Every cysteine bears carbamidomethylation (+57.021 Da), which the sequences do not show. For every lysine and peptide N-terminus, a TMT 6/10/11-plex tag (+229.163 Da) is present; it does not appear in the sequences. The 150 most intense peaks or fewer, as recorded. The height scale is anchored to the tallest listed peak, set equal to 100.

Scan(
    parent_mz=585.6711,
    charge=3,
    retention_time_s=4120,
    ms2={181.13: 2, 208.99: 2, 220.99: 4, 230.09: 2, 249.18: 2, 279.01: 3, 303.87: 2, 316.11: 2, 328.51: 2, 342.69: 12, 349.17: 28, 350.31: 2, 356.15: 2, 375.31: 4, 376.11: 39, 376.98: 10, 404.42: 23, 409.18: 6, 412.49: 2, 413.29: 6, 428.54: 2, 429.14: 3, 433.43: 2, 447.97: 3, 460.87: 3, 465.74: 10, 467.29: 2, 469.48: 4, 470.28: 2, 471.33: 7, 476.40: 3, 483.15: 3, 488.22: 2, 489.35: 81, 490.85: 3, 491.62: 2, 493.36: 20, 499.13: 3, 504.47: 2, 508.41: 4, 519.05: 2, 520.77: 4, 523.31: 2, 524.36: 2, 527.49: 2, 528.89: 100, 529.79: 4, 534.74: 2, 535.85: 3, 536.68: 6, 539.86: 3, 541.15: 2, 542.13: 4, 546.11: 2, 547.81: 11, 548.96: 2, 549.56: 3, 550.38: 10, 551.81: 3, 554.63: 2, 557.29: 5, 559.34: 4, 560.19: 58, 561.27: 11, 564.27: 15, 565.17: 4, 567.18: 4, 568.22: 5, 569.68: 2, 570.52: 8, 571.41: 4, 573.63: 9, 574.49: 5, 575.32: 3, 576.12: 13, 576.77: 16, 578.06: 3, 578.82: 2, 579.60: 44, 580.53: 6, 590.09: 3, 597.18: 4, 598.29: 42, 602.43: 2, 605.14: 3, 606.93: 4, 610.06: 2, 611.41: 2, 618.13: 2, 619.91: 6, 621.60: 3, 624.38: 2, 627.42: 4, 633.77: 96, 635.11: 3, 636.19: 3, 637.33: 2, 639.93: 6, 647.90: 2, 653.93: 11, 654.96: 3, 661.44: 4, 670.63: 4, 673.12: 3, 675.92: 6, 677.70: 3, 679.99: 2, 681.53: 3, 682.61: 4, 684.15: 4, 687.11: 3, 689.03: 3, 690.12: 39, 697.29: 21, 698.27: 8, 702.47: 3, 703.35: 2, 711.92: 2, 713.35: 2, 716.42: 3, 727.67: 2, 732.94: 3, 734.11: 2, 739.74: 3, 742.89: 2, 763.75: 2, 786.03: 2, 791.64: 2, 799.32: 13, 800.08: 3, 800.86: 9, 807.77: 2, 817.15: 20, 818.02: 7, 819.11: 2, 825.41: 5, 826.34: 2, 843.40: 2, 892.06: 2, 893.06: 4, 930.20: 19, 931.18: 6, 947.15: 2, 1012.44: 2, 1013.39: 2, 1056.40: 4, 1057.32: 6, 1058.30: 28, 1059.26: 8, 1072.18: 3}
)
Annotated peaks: 349.17 y4 2+ or a1; 376.11 y1; 465.74 b5 2+; 489.35 y2; 560.19 y3; 561.27 y3 13C; 579.60 precursor-H2O 3+; 598.29 b7 2+; 633.77 b8 2+; 653.93 b3; 654.96 b3 13C; 690.12 b9 2+ or y9 2+; 697.29 y4; 698.27 y4 13C; 799.32 b4-H2O; 817.15 b4; 818.02 b4 13C; 825.41 y5; 826.34 y5 13C; 930.20 b5; 931.18 b5 13C; 1058.30 b6; 1059.26 b6 13C
Peptide call: FYNYLQHALK (0.99)
Modified residues: only the fixed ones
Error: -0.4 ppm
Intensity explained: 50%
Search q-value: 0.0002
Source protein: tRNA wybutosine-synthesizing protein 3 homolog (Tyw3, Q8BSA9)
Residues: 188-197
Neutral mass: 1753.991 Da

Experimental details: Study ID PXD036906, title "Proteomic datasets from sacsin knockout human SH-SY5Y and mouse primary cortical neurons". Species: Mus musculus. Digested with trypsin. Fragmentation | CID. The fragment scans are low resolution (about ±0.5 m/z).